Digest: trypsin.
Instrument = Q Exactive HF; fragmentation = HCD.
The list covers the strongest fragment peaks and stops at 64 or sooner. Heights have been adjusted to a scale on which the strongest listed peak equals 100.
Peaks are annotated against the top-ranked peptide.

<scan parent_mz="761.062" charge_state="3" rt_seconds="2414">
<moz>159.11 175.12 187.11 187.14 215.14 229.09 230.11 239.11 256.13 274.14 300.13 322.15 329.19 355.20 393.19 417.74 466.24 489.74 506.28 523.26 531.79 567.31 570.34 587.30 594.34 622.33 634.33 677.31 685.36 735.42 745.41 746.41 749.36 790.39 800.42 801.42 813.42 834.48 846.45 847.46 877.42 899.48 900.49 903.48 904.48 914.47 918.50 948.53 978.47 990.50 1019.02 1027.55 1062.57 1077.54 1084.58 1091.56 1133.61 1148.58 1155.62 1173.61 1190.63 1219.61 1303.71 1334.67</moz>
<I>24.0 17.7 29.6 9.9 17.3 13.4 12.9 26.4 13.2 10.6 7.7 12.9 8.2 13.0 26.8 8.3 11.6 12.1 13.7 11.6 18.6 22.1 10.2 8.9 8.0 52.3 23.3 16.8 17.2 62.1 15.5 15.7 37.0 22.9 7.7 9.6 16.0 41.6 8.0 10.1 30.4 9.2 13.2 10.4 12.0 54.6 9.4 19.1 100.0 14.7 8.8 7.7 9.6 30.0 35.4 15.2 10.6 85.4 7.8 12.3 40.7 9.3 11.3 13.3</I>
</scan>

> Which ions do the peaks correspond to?
175.12 -> y1 +R; 322.15 -> y2 +M[Oxidation]; 393.19 -> y3 +A; 506.28 -> y4 +L; 634.33 -> y5 +Q; 749.36 -> y6 +D; 877.42 -> y7 +Q; 978.47 -> y8 +T; 489.74 -> y8(2+); 1091.56 -> y9 +I; 1148.58 -> y10 +G; 1219.61 -> y11 +A; 239.11 -> b2 +TH; 466.24 -> b5 +GGI; 523.26 -> b6 +G; 622.33 -> b7 +V; 735.42 -> b8 +L; 834.48 -> b9 +V; 417.74 -> b9(2+); 948.53 -> b10 +N; 1062.57 -> b11 +N; 531.79 -> b11(2+); 1133.61 -> b12 +A; 567.31 -> b12(2+); 1190.63 -> b13 +G; 1303.71 -> b14 +I; 329.19 -> y3-CH4SO; 570.34 -> y5-CH4SO; 685.36 -> y6-CH4SO; 813.42 -> y7-CH4SO; 914.47 -> y8-CH4SO; 1027.55 -> y9-CH4SO; 1084.58 -> y10-CH4SO; 1155.62 -> y11-CH4SO; 1173.61 -> b13-NH3; 587.30 -> b13-NH3(2+); 594.34 -> a7; 187.14 -> int IT-CO; 215.14 -> int IT; 229.09 -> int NN; 230.11 -> int TQ; 300.13 -> int NNA

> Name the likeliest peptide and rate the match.
THGGIGVLVNNAGITQDQLAM[Oxidation]R, confident, 99%

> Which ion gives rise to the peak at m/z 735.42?
The peak at m/z 735.42 is assigned to b8, which represents the first 8 residues (THGGIGVL), charge 1+.

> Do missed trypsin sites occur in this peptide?
Count: 0.